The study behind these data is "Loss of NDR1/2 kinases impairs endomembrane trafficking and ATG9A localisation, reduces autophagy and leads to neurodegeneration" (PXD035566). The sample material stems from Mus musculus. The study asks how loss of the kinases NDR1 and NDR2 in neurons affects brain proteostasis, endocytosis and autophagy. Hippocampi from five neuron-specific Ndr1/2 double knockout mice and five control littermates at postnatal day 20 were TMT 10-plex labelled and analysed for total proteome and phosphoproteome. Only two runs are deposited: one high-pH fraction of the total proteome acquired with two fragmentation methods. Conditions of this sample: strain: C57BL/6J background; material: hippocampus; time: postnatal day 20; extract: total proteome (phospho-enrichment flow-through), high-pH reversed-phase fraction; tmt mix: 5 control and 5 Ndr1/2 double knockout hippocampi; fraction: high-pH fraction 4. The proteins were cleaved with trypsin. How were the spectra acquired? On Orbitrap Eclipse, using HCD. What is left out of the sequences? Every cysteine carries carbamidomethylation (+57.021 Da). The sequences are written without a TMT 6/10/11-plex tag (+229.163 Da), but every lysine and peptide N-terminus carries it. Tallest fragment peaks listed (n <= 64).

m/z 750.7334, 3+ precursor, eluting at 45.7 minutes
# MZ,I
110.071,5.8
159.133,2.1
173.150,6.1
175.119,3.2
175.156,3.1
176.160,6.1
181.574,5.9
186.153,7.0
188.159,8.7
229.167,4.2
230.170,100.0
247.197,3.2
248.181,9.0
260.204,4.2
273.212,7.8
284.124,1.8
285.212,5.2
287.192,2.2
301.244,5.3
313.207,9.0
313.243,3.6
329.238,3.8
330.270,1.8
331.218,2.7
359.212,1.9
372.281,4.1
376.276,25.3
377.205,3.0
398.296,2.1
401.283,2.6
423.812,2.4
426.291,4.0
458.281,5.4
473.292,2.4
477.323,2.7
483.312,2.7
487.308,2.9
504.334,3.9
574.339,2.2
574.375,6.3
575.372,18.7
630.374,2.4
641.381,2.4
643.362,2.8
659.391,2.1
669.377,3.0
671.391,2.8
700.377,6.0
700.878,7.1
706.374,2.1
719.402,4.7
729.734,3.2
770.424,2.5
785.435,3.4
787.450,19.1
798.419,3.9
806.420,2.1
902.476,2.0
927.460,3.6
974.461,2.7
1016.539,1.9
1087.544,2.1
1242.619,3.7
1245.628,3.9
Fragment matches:
| m/z | ion |
|---|---|
| 376.276 | y1 |
| 504.334 | y2 |
| 575.372 | y3 |
| 787.450 | y5 |
| 902.476 | y6 |
| 630.374 | y7++ |
| 377.205 | b1 |
| 487.308 | y2-NH3 |
| 770.424 | y5-NH3 |
| 426.291 | b2-CH4SO |
| 483.312 | b3-CH4SO |
| 669.377 | b5-CH4SO |
| 798.419 | b6-CH4SO |
| 927.460 | b7-CH4SO |
| 284.124 | internal-PDA |
| 230.170 | whole tag |
ID: M[Oxidation]LGGEEEKDPDAQK 0.99
Precursor error: -1.5 ppm
Share of listed intensity explained: 50%
Backbone bonds with an ion: 7 of 13
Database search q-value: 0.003
Protein match: Complexin-2 (Cplx2, P84086)
Residues: 19-32
Taxon: Mus musculus